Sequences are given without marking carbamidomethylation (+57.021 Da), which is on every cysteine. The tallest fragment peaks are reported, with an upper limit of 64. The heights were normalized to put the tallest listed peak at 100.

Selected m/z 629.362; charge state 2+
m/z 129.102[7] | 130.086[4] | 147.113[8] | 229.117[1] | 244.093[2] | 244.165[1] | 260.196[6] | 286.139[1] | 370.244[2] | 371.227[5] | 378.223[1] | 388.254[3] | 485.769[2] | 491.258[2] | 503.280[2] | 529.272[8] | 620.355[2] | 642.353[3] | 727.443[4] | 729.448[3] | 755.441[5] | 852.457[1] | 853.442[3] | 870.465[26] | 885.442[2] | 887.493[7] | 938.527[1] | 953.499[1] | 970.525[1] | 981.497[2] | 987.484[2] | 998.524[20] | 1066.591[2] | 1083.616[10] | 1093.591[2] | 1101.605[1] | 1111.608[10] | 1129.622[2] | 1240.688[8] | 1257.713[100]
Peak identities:
  129.10 y1-H2O
  130.09 y1-NH3
  147.11 y1
  229.12 int(DL)
  244.09 int(DQ)
  260.20 y2
  370.24 y3-H2O
  371.23 y3-NH3
  378.22 b6(2+)
  388.25 y3
  503.28 y4
  529.27 b4
  620.36 prec-H2O(2+)
  642.35 b5
  727.44 a6
  729.45 y6
  755.44 b6
  852.46 b7-H2O
  853.44 b7-NH3
  870.47 b7
  970.53 a8
  981.50 b8-NH3
  998.52 b8
  1083.62 a9
  1093.59 b9-H2O
  1101.61 y9
  1111.61 b9
  1257.71 prec
Possible identities:
1. RKEDLLDQLK	0.99
Modified residues: none | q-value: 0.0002 | Observed mass: 1256.709 Da

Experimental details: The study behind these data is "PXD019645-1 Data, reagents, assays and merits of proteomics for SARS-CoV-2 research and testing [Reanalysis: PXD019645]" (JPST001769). Proteins were subjected to digestion with trypsin. Measurements were performed with Orbitrap Fusion Lumos as the instrument.